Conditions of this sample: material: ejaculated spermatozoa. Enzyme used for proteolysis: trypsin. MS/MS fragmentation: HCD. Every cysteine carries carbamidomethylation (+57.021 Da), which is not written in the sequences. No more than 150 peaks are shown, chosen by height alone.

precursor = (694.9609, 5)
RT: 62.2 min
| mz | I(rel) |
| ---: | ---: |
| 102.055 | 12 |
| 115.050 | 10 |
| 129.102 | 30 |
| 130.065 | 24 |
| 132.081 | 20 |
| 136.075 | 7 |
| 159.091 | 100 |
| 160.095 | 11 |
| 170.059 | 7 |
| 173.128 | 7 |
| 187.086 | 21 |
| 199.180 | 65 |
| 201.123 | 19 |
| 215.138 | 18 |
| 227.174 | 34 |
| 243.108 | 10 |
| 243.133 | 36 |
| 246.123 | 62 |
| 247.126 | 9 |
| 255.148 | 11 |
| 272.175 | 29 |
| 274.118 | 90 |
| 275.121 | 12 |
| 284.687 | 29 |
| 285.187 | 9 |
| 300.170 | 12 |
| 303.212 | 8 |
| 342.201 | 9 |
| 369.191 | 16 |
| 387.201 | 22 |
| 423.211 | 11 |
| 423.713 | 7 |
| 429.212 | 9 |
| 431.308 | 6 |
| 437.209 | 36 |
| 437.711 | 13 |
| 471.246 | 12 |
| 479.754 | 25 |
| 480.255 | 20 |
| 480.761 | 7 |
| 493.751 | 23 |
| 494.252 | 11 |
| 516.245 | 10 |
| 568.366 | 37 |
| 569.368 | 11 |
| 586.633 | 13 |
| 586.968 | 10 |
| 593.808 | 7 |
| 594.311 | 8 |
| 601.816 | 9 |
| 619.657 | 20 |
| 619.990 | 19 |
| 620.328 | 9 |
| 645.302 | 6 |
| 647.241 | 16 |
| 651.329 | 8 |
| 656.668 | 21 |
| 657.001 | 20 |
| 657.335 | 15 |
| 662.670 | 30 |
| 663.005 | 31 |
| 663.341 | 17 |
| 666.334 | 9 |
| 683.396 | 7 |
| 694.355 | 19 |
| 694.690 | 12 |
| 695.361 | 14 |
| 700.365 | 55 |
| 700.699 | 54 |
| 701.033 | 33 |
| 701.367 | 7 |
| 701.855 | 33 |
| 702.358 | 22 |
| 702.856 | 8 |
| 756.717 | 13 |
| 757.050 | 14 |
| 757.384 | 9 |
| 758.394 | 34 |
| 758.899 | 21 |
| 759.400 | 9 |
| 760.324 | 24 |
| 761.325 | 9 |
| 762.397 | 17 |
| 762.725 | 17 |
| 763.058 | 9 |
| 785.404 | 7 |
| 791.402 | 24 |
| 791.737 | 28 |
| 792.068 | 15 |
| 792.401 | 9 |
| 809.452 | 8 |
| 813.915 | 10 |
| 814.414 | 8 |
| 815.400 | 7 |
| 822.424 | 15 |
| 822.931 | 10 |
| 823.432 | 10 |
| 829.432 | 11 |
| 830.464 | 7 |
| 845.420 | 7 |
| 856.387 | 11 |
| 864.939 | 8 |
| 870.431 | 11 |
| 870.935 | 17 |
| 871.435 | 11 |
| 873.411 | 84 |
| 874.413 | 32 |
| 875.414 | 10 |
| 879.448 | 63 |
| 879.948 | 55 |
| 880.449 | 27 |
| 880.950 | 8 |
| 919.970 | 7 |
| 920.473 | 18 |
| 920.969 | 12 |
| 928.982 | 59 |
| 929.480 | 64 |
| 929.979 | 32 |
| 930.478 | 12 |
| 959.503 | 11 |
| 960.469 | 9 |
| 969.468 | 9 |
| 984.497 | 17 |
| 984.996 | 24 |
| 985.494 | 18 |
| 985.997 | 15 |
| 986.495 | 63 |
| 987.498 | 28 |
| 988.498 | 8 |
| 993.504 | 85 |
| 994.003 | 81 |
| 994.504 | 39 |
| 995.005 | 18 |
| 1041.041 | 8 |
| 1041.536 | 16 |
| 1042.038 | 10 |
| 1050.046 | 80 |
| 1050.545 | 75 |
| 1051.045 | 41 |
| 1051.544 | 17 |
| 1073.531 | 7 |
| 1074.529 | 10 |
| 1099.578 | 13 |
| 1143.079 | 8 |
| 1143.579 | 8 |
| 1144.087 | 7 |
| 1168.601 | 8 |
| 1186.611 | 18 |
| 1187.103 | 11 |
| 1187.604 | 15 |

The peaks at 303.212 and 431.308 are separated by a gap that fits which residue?
For a gap of 128.096, the match is lysine (K), with residue mass 128.095.

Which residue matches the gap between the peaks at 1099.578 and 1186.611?
Difference 87.033, in line with serine (S) (residue mass 87.032).

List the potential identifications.
ILDKCNELLSWLEVNQLAEKDEFDHKRK, probability 0.99

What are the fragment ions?
imm(E) 102.055
y1-H2O 129.102
imm(W) 159.091
imm(W) iso1 160.095
internal LS-CO 173.128
a2 199.180
internal LS 201.123
internal EL-CO 215.138
b2 227.174
internal NQ 243.108
internal EL 243.133
internal SW-CO 246.123
internal SW-CO iso1 247.126
internal WL-CO 272.175
internal SW 274.118
internal SW iso1 275.121
y4^2 284.687
y4^2 iso1 285.187
internal WL 300.170
y2 303.212
b3 342.201
internal LSW-H2O 369.191
internal LSW 387.201
internal WLE 429.212
y3 431.308
b7^2 437.209
b7^2 iso1 437.711
y7-H2O^2 471.246
b8^2 493.751
b8^2 iso1 494.252
internal SWLE 516.245
y4 568.366
y4 iso1 569.368
y14^3 586.633
y14^3 iso1 586.968
b10^2 593.808
b10^2 iso1 594.311
y9^2 601.816
y15^3 619.657
y15^3 iso1 619.990
y15^3 iso2 620.328
y16^3 662.670
y16^3 iso1 663.005
y16^3 iso2 663.341
y10^2 666.334
y5 683.396
y17^3 700.365
y17^3 iso1 700.699
y17^3 iso2 701.033
y17^3 iso3 701.367
y11^2 701.855
y11^2 iso1 702.358
y11^2 iso2 702.856
y12^2 758.394
y12^2 iso1 758.899
y12^2 iso2 759.400
y18^3 762.397
y18^3 iso1 762.725
y18^3 iso2 763.058
y19^3 791.402
y19^3 iso1 791.737
y19^3 iso2 792.068
y19^3 iso3 792.401
y13-NH3^2 813.915
y13-NH3^2 iso1 814.414
y13^2 822.424
y13^2 iso1 822.931
y13^2 iso2 823.432
y6 830.464
a7 845.420
b7-NH3 856.387
y14-NH3^2 870.935
y14-NH3^2 iso1 871.435
b7 873.411
b7 iso1 874.413
b7 iso2 875.414
y14^2 879.448
y14^2 iso1 879.948
y14^2 iso2 880.449
y14^2 iso3 880.950
y15-H2O^2 919.970
y15-NH3^2 920.473
y15-NH3^2 iso1 920.969
y15^2 928.982
y15^2 iso1 929.480
y15^2 iso2 929.979
y15^2 iso3 930.478
y7 959.503
b8-NH3 969.468
y16-H2O^2 984.497
y16-NH3^2 984.996
y16-NH3^2 iso1 985.494
y16-NH3^2 iso2 985.997
b8 986.495
b8 iso1 987.498
b8 iso2 988.498
y16^2 993.504
y16^2 iso1 994.003
y16^2 iso2 994.504
y16^2 iso3 995.005
y17-H2O^2 1041.041
y17-NH3^2 1041.536
y17-NH3^2 iso1 1042.038
y17^2 1050.046
y17^2 iso1 1050.545
y17^2 iso2 1051.045
y17^2 iso3 1051.544
y8 1074.529
b9 1099.578
y18^2 1143.079
y18^2 iso1 1143.579
y18^2 iso2 1144.087
b10-H2O 1168.601
b10 1186.611